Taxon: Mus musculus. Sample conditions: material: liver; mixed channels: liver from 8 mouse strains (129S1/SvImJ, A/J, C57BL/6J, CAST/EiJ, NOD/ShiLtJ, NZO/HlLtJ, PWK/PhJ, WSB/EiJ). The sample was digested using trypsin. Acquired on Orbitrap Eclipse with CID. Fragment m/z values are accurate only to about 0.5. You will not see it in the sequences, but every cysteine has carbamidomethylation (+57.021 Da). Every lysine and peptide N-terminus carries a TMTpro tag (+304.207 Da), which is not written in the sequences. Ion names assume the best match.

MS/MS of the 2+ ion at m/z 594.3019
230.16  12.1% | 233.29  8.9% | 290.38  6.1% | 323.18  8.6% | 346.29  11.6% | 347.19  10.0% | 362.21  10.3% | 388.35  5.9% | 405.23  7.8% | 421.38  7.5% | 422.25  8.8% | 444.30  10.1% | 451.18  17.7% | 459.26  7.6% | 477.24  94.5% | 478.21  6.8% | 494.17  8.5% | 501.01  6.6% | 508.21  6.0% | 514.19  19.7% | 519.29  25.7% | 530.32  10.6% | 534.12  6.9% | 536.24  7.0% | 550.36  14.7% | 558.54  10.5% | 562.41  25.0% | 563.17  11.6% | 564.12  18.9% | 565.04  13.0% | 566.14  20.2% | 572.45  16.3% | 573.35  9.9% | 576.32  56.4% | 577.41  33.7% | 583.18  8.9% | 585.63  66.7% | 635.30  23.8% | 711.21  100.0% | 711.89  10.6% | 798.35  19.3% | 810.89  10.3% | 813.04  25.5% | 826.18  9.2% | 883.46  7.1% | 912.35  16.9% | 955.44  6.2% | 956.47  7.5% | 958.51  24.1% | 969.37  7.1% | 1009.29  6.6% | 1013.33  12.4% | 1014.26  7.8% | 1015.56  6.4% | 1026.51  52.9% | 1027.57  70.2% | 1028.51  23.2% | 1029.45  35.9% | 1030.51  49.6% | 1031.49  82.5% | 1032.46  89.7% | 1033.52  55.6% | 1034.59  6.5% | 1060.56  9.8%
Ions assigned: 711.21 -> y6, 826.18 -> y7, 362.21 -> b1, 477.24 -> b2, 564.12 -> b3, 635.30 -> b4, 798.35 -> b5, 912.35 -> b6, 1013.33 -> b7, 459.26 -> b2-H2O, 585.63 -> p-H2O^2, 478.21 -> b2 M+1, 1014.26 -> b7 M+1
Peptide candidates:
  GDSAYNTR	0.99
Monoisotopic mass: 1186.5903 Da
Error: -0.9 ppm
Intensity explained: 28%
Backbone bonds with an ion: 7 of 7
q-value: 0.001
Source protein: Integrin alpha-1 (Itga1, Q3V3R4)
Species: Mus musculus
Order not shown by the fragments: none